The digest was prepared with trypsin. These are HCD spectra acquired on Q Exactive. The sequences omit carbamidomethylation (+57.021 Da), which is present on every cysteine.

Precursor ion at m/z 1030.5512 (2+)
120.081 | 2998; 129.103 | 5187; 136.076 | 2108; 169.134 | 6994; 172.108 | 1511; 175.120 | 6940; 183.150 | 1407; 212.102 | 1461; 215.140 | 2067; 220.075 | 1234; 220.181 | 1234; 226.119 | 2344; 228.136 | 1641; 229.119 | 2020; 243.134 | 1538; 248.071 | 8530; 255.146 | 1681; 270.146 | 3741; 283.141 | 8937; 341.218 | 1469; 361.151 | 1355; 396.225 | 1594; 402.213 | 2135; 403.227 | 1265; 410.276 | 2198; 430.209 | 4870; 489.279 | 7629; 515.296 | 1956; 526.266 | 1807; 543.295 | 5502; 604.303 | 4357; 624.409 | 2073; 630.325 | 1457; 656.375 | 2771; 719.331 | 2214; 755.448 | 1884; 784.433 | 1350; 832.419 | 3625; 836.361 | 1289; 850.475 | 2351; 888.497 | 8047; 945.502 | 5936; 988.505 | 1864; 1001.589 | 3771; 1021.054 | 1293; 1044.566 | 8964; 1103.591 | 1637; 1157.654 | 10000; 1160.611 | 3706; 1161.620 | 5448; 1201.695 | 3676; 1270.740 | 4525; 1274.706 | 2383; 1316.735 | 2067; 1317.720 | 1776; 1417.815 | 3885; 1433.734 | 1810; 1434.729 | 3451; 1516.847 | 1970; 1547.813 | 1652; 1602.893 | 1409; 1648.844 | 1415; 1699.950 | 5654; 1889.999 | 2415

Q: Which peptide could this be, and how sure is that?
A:
#1 SCLPGQFIIVIIDDKGER [very high, 99%]

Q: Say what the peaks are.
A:
immonium F: 120.081
y1: 175.120
a2: 220.075
b2: 248.071
int. PGQ: 283.141
b3: 361.151
int. LPGQ: 396.225
int. PGQF: 430.209
y4: 489.279
int. PGQFI: 543.295
y5: 604.303
int. PGQFII: 656.375
y6: 719.331
y7: 832.419
y8: 945.502
y9: 1044.566
y10: 1157.654
y11: 1270.740
y12: 1417.815
y14: 1602.893
y15: 1699.950

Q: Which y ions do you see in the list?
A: y1, y4, y5, y6, y7, y8, y9, y10, y11, y12, y14 and y15.

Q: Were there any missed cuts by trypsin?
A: 1, after K15.